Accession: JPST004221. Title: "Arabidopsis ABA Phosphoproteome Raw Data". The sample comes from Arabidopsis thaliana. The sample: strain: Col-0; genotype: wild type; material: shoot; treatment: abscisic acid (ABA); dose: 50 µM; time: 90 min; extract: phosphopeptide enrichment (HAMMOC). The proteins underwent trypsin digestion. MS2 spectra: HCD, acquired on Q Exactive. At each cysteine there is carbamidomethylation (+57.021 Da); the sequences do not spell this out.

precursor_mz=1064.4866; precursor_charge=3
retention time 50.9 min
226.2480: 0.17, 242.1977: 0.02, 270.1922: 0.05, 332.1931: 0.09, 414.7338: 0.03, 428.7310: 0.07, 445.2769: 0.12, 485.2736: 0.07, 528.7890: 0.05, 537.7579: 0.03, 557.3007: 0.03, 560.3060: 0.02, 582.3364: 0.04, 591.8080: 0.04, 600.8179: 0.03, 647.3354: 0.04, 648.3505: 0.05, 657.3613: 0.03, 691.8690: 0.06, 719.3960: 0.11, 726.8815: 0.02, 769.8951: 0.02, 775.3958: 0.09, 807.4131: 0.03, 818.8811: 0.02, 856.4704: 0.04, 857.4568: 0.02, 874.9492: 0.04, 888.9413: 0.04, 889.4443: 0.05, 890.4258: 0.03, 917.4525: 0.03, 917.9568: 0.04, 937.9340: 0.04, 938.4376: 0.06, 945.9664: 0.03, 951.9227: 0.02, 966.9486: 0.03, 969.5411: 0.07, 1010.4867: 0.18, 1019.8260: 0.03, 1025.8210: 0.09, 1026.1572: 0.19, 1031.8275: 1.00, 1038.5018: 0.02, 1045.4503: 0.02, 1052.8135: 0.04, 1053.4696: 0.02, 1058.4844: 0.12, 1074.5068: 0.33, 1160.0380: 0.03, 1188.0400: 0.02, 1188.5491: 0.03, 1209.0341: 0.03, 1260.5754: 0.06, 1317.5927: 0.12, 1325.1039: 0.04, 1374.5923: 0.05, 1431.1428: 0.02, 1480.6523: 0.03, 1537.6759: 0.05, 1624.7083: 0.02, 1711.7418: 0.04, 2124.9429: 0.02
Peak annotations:
a2	242.1977
b2	270.1922
y4	332.1931
b7^2+	428.7310
y5	445.2769
b8^2+	485.2736
b9^2+	528.7890
y11^2+	537.7579
b10^2+	557.3007
y6	560.3060
b5	582.3364
b11-H3PO4^2+	591.8080
y7	647.3354
b12-H3PO4^2+	648.3505
b13-H3PO4^2+	691.8690
b6	719.3960
y8	775.3958
b16-H3PO4^2+	807.4131
b15-H2O^2+	818.8811
b17-H3PO4^2+	888.9413
b17-H3PO4^2+ isotope	889.4443
y9	890.4258
b18-H3PO4^2+	917.4525
b18-H3PO4^2+ isotope	917.9568
b17^2+	937.9340
b17^2+ isotope	938.4376
b19-H3PO4^2+	945.9664
b8	969.5411
b20-H3PO4^2+	1010.4867
parent-H3PO4^3+	1031.8275
parent-H2O^3+	1058.4844
y11	1074.5068
b23-H3PO4^2+	1160.0380
y25-H3PO4^2+	1188.0400
y25-H3PO4^2+ isotope	1188.5491
b23^2+	1209.0341
y13	1260.5754
y14	1317.5927
b26-H3PO4^2+	1325.1039
y15	1480.6523
y16	1537.6759
y17	1624.7083
y18	1711.7418
y23-H3PO4	2124.9429
Candidate: RLPSQHHLSGS[Phospho]LSSSGYGGEPSDQSDIGGAK
Posterior probability: 0.60
Runners-up: RLPSQHHLSGSLS[Phospho]SSGYGGEPSDQSDIGGAK, 0.35
Localization is not certain.